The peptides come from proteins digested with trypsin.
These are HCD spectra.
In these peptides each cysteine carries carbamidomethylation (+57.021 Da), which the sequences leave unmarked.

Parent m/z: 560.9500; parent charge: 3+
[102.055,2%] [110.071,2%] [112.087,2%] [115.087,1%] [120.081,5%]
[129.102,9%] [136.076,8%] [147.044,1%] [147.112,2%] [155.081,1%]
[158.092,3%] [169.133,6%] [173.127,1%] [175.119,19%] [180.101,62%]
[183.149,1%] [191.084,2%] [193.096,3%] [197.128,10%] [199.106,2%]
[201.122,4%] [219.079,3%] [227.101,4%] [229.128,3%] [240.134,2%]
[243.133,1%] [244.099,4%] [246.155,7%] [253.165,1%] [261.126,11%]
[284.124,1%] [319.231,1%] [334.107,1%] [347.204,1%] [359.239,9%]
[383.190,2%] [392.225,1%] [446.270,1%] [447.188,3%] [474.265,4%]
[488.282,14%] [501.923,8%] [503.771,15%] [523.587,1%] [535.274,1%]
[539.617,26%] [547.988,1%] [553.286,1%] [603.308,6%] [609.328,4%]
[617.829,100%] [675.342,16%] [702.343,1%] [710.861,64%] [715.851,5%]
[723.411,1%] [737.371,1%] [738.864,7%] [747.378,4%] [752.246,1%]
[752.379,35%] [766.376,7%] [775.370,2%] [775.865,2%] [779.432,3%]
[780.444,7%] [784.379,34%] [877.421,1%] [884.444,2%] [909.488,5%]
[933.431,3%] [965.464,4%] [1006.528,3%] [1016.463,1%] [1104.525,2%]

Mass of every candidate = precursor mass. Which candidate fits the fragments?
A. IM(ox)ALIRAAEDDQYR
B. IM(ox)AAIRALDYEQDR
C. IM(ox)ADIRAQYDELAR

Answer: C (IM(ox)ADIRAQYDELAR). In terms of matched b and y ions, the counts are 5 for A, 5 for B and 13 for C.

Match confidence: 99%
Peak annotations: 102.055 is Imm-E, 112.087 is Imm-R-NH3, 136.076 is Imm-Y, 158.092 is y1-NH3, 175.119 is y1, 191.084 is M(ox)A-CO internal, 197.128 is b2-CH4SO, 219.079 is M(ox)A internal, 229.128 is y2-NH3, 243.133 is EL internal, 246.155 is y2, 261.126 is b2, 334.107 is M(ox)AD internal, 359.239 is y3, 383.190 is b4-CH4SO, 447.188 is b4, 488.282 is y4, 539.617 is precursor-CH4SO+++, 603.308 is y5, 617.829 is y10++, 675.342 is y11++, 702.343 is y12-NH3++, 710.861 is y12++, 723.411 is b7-CH4SO, 752.379 is y13-CH4SO++, 766.376 is y6, 775.370 is y13-H2O++, 775.865 is y13-NH3++, 784.379 is y13++, 965.464 is y8